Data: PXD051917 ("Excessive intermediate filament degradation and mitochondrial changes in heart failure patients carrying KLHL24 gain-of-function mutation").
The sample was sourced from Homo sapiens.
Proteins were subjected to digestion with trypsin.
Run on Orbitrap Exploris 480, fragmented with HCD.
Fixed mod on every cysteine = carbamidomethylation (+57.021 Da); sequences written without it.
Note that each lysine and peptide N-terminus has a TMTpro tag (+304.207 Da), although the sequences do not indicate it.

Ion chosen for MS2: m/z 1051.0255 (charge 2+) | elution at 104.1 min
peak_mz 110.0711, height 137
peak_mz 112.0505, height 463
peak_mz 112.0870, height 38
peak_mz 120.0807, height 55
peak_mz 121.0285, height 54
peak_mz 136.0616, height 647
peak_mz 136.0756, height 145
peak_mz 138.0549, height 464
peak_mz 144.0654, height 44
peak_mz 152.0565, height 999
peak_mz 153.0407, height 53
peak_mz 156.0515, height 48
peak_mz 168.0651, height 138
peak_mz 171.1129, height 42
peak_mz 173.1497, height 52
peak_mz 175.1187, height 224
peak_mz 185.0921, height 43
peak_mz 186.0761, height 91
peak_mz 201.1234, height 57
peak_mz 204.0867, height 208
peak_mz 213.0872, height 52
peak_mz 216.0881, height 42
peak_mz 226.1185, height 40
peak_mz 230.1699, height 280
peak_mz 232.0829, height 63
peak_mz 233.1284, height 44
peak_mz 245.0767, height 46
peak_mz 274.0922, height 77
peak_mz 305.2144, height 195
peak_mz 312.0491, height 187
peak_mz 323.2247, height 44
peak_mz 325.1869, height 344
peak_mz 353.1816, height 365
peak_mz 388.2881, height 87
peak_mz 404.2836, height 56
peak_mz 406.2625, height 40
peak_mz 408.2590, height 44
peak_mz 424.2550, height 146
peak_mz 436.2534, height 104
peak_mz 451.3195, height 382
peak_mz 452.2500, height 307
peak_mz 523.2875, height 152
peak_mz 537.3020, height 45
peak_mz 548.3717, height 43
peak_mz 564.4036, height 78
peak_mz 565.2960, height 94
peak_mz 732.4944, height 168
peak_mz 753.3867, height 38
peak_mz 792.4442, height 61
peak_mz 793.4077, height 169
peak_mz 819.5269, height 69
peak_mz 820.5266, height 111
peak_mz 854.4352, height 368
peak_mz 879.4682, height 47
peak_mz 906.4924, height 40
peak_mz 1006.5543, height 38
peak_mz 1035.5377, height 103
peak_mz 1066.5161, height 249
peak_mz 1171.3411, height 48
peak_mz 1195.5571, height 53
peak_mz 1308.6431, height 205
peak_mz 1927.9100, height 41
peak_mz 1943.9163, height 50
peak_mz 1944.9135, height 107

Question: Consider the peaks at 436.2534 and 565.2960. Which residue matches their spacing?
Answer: Here the gap is 129.0426, a match for glutamate (E) with its residue mass of 129.0426.

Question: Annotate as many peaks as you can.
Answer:
175.1187 → y_1 +R
753.3867 → y_7
854.4352 → y_8 +T
1066.5161 → y_10 +PD
1195.5571 → y_11 +E
1308.6431 → y_12 +L
436.2534 → b_1 +M
565.2960 → b_2 +E
793.4077 → b_4 +LD
906.4924 → b_5 +L
1035.5377 → b_6 +E
408.2590 → a_1
537.3020 → a_2
112.0870 → imm. R-NH3
136.0756 → imm. Y
305.2144 → whole tag

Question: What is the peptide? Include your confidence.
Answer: MELDLEPDTSYGGTLR - 0.99

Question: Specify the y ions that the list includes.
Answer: y1, y7, y8, y10, y11 and y12.

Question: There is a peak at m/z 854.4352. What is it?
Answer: The annotation at m/z 854.4352 is y_8, which stands for the last 8 residues (TSYGGTLR), charge 1+.

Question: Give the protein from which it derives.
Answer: PABIR family member 2 (PABIR2, Q7Z309), residues 6 to 21.

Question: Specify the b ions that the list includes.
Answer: b1, b2, b4, b5 and b6.